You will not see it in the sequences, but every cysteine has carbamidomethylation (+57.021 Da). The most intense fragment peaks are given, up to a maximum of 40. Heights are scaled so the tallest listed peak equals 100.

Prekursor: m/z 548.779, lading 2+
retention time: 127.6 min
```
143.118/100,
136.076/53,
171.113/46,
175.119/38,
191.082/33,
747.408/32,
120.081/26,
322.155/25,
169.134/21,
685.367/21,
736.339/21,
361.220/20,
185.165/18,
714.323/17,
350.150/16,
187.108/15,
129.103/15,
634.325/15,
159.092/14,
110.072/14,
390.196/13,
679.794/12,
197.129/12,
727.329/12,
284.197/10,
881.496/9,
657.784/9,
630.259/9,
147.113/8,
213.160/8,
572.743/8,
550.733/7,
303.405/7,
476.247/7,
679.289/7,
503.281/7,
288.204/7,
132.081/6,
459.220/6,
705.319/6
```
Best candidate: YWLMLNEK
Confidence in the match: 0.99
PTMs: none; Elemental formula: C52H77N11O13S; Cleavages seen: 5 of 7; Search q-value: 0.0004; Taxon: Homo sapiens; Observed mass: 1095.543 Da
Assigned peaks:
```
143.118/100 = ?,
136.076/53 = Imm-Y,
171.113/46 = ?,
175.119/38 = ?,
191.082/33 = ?,
747.408/32 = y6,
120.081/26 = ?,
322.155/25 = a2,
169.134/21 = ?,
685.367/21 = ?,
736.339/21 = ?,
361.220/20 = ?,
185.165/18 = ?,
714.323/17 = ?,
350.150/16 = b2,
187.108/15 = ?,
129.103/15 = y1-H2O,
634.325/15 = y5,
159.092/14 = Imm-W,
110.072/14 = ?,
390.196/13 = y3,
679.794/12 = ?,
197.129/12 = ?,
727.329/12 = ?,
284.197/10 = ?,
881.496/9 = ?,
657.784/9 = ?,
630.259/9 = ?,
147.113/8 = y1,
213.160/8 = ?,
572.743/8 = ?,
550.733/7 = ?,
303.405/7 = ?,
476.247/7 = ?,
679.289/7 = ?,
503.281/7 = y4,
288.204/7 = ?,
132.081/6 = ?,
459.220/6 = ?,
705.319/6 = ?
```

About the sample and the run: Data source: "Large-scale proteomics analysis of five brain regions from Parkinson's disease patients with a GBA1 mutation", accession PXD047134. The sample was sourced from Homo sapiens. Sample details: material: brain tissue; clinical group: idiopathic Parkinson's disease. The digest was prepared with trypsin. Acquired on Q Exactive HF with HCD.